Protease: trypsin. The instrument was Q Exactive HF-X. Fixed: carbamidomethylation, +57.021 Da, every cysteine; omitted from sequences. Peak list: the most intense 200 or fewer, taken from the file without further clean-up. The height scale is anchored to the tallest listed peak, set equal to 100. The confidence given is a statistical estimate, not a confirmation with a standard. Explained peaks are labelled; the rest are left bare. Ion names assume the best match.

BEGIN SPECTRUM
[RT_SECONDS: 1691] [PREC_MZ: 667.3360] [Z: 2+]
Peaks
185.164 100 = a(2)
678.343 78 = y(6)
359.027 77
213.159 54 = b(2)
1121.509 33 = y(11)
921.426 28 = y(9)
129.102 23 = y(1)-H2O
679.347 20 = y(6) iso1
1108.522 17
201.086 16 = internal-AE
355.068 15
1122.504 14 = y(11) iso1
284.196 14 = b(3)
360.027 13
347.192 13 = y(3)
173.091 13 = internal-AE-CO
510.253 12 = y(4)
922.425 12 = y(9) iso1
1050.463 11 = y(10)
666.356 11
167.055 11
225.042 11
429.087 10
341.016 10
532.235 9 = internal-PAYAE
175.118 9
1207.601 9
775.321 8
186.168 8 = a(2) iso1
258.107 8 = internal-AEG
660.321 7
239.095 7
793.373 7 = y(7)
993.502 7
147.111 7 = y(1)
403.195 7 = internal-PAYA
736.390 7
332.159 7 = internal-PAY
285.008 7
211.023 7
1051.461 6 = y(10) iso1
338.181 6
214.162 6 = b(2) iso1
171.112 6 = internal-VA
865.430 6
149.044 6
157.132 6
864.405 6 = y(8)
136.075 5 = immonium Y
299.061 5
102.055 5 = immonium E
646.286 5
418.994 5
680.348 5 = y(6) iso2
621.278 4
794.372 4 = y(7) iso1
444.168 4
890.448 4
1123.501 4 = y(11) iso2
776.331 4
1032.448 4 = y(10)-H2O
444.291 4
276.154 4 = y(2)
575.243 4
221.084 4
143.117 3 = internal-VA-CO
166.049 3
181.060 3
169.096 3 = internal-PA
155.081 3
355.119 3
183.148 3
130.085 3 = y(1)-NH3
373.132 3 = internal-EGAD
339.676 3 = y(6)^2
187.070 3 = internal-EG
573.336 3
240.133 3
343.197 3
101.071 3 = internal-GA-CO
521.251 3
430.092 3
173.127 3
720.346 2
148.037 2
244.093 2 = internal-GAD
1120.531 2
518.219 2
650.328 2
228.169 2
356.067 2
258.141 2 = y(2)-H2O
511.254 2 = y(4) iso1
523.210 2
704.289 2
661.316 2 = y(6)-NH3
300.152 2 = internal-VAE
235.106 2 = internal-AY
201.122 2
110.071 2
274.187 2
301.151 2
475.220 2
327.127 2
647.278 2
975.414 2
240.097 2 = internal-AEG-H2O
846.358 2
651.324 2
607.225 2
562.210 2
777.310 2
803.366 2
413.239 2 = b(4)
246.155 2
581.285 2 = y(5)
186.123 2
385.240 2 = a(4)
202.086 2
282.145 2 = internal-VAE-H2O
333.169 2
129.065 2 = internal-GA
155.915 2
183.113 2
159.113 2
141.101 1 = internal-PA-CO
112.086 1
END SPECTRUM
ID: LVAEGADPAYAEK
Probability: 99%
Competing matches: none in contention
Mods: none
Elemental formula: C59H92N14O21
Monoisotopic mass: 1332.6561 Da
Intensity explained: 60%
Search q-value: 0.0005
Neutral mass: 1332.657 Da
Stretches of unproven order: L1-V2